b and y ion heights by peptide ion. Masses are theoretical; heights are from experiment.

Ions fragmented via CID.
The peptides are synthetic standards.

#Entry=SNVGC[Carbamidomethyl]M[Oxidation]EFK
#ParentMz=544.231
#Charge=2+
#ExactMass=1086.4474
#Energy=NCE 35
mass height annotation
202.082 0.317 b2
294.181 0.074 y2
301.151 0.181 b3
358.172 0.041 b4
365.649 0.005 y5 2+
394.159 0.006 y6 2+
423.224 0.030 y3
443.694 0.165 y7 2+
500.715 0.037 y8 2+
518.203 0.021 b5
570.259 0.059 y4
665.238 0.017 b6
730.290 0.151 y5
787.311 1.000 y6
794.281 0.058 b7
886.380 0.464 y7
941.349 0.074 b8
1000.423 0.002 y8
//

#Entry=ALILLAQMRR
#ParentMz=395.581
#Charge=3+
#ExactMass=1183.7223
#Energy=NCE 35
mass height annotation
166.114 0.006 y2 2+
175.119 0.050 y1
185.128 0.149 b2
231.634 0.009 y3 2+
298.213 0.077 b3
331.182 0.081 y5 2+
331.220 0.081 y2
387.724 0.231 y6 2+
411.297 0.022 b4
444.266 0.291 y7 2+
462.261 0.035 y3
500.808 1.000 y8 2+
505.813 0.032 b9 2+
524.381 0.017 b5
557.350 0.044 y9 2+
590.319 0.003 y4
595.418 0.006 b6
661.356 0.013 y5
723.476 0.001 b7
//

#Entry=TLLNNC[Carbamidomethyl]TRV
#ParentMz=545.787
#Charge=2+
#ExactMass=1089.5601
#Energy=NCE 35
mass height annotation
215.139 0.406 b2
268.136 0.011 y4 2+
274.187 0.158 y2
325.158 0.024 y5 2+
328.223 0.156 b3
375.235 0.239 y3
382.179 0.048 y6 2+
438.721 1.000 y7 2+
442.266 0.119 b4
487.248 0.616 b8 2+
495.263 0.129 y8 2+
535.266 0.111 y4
556.309 0.030 b5
649.309 0.269 y5
716.340 0.023 b6
763.352 0.647 y6
817.387 0.023 b7
876.436 0.795 y7
973.488 0.014 b8
//

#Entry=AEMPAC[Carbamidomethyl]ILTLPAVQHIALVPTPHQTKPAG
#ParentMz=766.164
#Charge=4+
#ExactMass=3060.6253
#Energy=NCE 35
mass height annotation
237.140 0.005 y5 2+
244.129 0.066 y3
246.801 0.007 y7 3+
301.169 0.013 y6 2+
332.127 0.368 b3
345.186 0.019 y10 3+
369.698 0.089 y7 2+
372.224 0.008 y4
378.208 0.006 y11 3+
418.225 0.284 y8 2+
429.180 0.048 b4
468.749 0.009 y9 2+
473.272 0.087 y5
500.217 0.142 b5
517.275 0.777 y10 2+
522.963 0.144 y15 3+
566.809 0.276 y11 2+
601.330 0.123 y6
622.351 0.077 y18 3+
623.351 0.180 y12 2+
658.870 0.652 y13 2+
660.248 0.479 b6
715.412 0.166 y14 2+
738.389 0.125 y7
773.332 0.267 b7
783.941 0.209 y15 2+
821.108 0.036 b23 3+
835.442 0.211 y8
873.458 0.139 b16 2+
886.416 0.566 b8
897.477 0.059 b25 3+
897.505 0.059 y17 2+
908.976 0.052 b17 2+
933.023 0.113 y18 2+
936.490 0.055 y9
940.175 0.091 b26 3+
965.518 0.067 b18 2+
972.526 0.243 b27 3+
987.464 0.274 b9
1015.052 0.091 b19 2+
1033.542 1.000 y10
1100.548 0.383 b10
1114.103 0.039 b21 2+
1132.611 0.124 y11
1197.601 0.003 b11
1245.695 0.049 y12
1268.638 0.004 b12
1316.732 0.038 y13
1367.706 0.008 b13
1431.280 0.006 y27 2+
1495.765 0.008 b14
1495.801 0.008 y28 2+
1930.029 0.006 b18
//

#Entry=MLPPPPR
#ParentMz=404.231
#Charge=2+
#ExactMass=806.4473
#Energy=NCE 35
mass height annotation
175.119 0.003 y1
233.642 0.005 y4 2+
245.132 0.049 b2
272.172 0.001 y2
282.169 1.000 y5 2+
338.711 0.002 y6 2+
342.185 0.008 b3
369.224 0.004 y3
439.237 0.001 b4
466.277 0.017 y4
536.290 0.001 b5
563.330 0.108 y5
633.343 0.001 b6
676.414 0.001 y6
//

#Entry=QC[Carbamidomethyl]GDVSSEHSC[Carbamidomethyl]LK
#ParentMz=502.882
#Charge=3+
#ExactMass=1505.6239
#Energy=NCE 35
mass height annotation
147.113 0.011 y1
254.133 0.003 y4 2+
260.197 0.009 y2
289.096 0.027 b2
322.663 0.070 y5 2+
346.118 0.006 b3
387.184 0.021 y6 2+
420.228 0.017 y3
430.700 0.161 y7 2+
461.145 0.042 b4
474.216 1.000 y8 2+
500.693 0.001 b9 2+
507.260 0.032 y4
523.750 0.730 y9 2+
544.209 0.031 b10 2+
560.213 0.037 b5
581.264 0.168 y10 2+
609.775 0.744 y11 2+
624.224 0.016 b11 2+
644.318 0.049 y5
647.245 0.015 b6
680.766 0.082 b12 2+
689.790 0.087 y12 2+
734.277 0.005 b7
773.361 0.011 y6
860.393 0.015 y7
863.320 0.002 b8
947.425 0.007 y8
1000.379 0.001 b9
1046.494 0.001 y9
//

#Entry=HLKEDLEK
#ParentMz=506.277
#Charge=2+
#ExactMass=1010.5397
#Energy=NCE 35
mass height annotation
147.113 0.076 y1
251.150 0.514 b2
254.648 0.003 b4 2+
276.155 0.096 y2
312.161 0.001 b5 2+
317.158 0.005 y5 2+
379.245 0.055 b3
381.206 0.019 y6 2+
389.239 0.625 y3
433.224 0.121 b7 2+
437.748 0.168 y7 2+
623.315 0.674 b5
633.309 0.231 y5
736.399 0.270 b6
761.404 1.000 y6
865.441 0.740 b7
874.488 0.582 y7
//

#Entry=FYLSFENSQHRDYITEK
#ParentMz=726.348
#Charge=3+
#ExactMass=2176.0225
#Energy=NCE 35
mass height annotation
276.155 0.003 y2
311.139 0.101 b2
327.179 0.001 y5 2+
377.203 0.008 y3
424.223 0.023 b3
462.743 0.007 y7 2+
490.287 0.004 y4
511.255 0.010 b4
531.272 0.008 y8 2+
595.302 0.011 y9 2+
627.283 0.004 b10 2+
638.818 0.015 y10 2+
653.350 0.029 y5
658.324 0.007 b5
695.839 0.039 y11 2+
705.333 0.020 b11 2+
760.360 0.097 y12 2+
762.847 0.021 b12 2+
768.377 0.008 y6
787.366 0.010 b6
833.895 0.199 y13 2+
844.379 0.005 b13 2+
877.411 0.629 y14 2+
900.921 0.013 b14 2+
901.409 0.013 b7
933.953 1.000 y15 2+
951.444 0.007 b15 2+
988.441 0.002 b8
1015.484 0.092 y16 2+
1015.966 0.092 b16 2+
1061.537 0.003 y8
1116.500 0.002 b9
1189.596 0.001 y9
1253.559 0.002 b10
1276.628 0.002 y10
1390.671 0.001 y11
//

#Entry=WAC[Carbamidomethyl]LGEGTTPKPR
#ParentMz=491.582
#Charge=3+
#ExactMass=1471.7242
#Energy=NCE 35
mass height annotation
175.119 0.007 y1
200.637 0.001 y3 2+
249.163 0.016 y4 2+
258.124 0.084 b2
272.172 0.018 y2
299.687 0.027 y5 2+
350.211 0.007 y6 2+
378.722 0.114 y7 2+
400.267 0.016 y3
418.154 0.067 b3
443.243 0.030 y8 2+
471.754 0.245 y9 2+
497.319 0.050 y4
528.296 0.222 y10 2+
531.238 0.024 b4
588.260 0.006 b5
598.367 0.015 y5
601.287 0.004 b11 2+
608.311 1.000 y11 2+
643.830 0.370 y12 2+
649.814 0.008 b12 2+
699.415 0.005 y6
717.302 0.006 b6
756.436 0.010 y7
774.324 0.001 b7
875.372 0.001 b8
885.479 0.002 y8
942.500 0.007 y9
976.419 0.001 b9
1055.584 0.002 y10
//

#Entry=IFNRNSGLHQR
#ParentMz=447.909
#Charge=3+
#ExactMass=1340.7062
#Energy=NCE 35
mass height annotation
152.092 0.010 y2 2+
175.119 0.050 y1
220.622 0.179 y3 2+
261.160 0.053 b2
266.156 0.012 b4 2+
277.164 0.037 y4 2+
303.178 0.138 y2
305.675 0.051 y5 2+
323.177 0.014 b5 2+
349.191 0.033 y6 2+
366.693 0.036 b6 2+
375.203 0.018 b3
395.204 0.024 b7 2+
406.212 0.020 y7 2+
440.236 0.358 y3
451.746 0.010 b8 2+
484.263 0.063 y8 2+
520.275 0.097 b9 2+
531.304 0.031 b4
541.284 1.000 y9 2+
553.320 0.062 y4
584.305 0.037 b10 2+
610.342 0.097 y5
614.818 0.820 y10 2+
645.347 0.057 b5
697.374 0.011 y6
732.379 0.010 b6
789.400 0.086 b7
811.417 0.010 y7
902.484 0.072 b8
//

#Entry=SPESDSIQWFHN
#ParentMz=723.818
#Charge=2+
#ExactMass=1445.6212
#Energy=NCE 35
mass height annotation
270.120 0.198 y2
314.135 0.149 b3
401.167 0.093 b4
417.188 0.277 y3
422.709 0.003 y6 2+
466.225 0.001 y7 2+
516.194 0.256 b5
567.254 0.045 y9 2+
603.226 1.000 b6
603.267 1.000 y4
631.775 0.060 y10 2+
657.791 0.297 b11 2+
680.302 0.309 y11 2+
716.310 0.042 b7
731.326 0.195 y5
844.368 0.555 b8
844.410 0.555 y6
931.442 0.349 y7
1030.448 0.175 b9
1046.469 0.236 y8
1133.501 0.365 y9
1177.516 0.140 b10
1262.544 0.105 y10
1314.575 0.011 b11
1359.596 0.001 y11
//